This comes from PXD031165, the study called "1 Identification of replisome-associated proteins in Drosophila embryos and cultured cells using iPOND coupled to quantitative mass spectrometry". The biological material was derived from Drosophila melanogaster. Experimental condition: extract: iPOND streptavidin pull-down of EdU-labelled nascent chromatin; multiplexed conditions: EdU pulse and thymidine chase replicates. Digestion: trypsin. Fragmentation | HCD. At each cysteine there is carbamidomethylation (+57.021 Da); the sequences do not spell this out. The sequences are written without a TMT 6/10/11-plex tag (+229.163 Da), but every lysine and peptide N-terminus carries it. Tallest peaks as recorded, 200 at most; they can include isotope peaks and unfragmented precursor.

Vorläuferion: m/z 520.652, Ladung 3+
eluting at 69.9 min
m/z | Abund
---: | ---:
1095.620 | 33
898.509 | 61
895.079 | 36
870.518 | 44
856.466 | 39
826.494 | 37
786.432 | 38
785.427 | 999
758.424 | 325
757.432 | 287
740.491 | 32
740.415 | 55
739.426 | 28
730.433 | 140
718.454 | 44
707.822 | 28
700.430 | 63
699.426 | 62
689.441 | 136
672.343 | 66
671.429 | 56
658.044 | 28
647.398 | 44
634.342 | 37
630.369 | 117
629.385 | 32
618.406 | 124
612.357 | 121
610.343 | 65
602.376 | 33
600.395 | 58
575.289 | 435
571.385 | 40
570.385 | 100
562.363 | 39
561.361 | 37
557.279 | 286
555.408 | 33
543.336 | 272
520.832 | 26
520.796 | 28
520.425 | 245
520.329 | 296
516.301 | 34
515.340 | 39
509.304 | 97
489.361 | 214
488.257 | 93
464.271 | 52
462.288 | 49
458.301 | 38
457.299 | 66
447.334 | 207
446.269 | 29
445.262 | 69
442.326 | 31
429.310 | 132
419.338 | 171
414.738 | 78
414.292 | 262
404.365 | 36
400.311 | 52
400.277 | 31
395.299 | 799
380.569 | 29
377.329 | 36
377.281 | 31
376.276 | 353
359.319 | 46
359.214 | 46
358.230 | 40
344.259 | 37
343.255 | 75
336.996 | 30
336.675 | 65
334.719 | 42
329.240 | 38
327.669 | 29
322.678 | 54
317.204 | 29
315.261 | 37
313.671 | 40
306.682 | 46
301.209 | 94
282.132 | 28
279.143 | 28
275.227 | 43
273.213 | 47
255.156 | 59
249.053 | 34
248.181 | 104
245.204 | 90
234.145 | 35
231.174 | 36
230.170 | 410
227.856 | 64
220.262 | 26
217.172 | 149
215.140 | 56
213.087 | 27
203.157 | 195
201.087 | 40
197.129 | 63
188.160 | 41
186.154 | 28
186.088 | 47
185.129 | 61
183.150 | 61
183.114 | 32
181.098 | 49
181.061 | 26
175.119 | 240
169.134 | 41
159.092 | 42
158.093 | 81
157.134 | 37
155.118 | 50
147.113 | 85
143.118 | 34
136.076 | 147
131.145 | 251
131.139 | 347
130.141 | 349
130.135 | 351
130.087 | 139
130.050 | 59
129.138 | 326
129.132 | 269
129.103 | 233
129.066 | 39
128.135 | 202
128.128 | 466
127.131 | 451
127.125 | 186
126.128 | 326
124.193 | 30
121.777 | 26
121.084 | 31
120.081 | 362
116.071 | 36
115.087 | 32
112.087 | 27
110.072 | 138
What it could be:
1. ALESQLAELK 0.99
PTMs: only the fixed ones
Molecular formula: C64[13C]8H124N14[15N]2O21
Monoisotopic mass: 1558.9336 Da
Bonds covered: 9 of 9
From protein: Myosin heavy chain, non-muscle (zip, Q99323)
Taxon: Drosophila melanogaster
Observed mass: 1558.934 Da
Order taken from the database: none
Labelled peaks: tag reporter 126.128; tag reporter 127.125; tag reporter 127.131; tag reporter 128.128; tag reporter 128.135; tag reporter 129.132; tag reporter 129.138; tag reporter 130.135; tag reporter 130.141; tag reporter 131.139; tag reporter 131.145; cleaved tag 230.170; cleaved tag isotope 231.174; a1 273.213; b1 301.209; y1 376.276; y1 isotope 377.281; b2 414.292; y2 489.361; a3 515.340; b3 543.336; y3-H2O 600.395; a4 602.376; b4-H2O 612.357; y3 618.406; b4 630.369; y4-H2O 671.429; y4 689.441; a5 730.433; b5-H2O 740.415; b5 758.424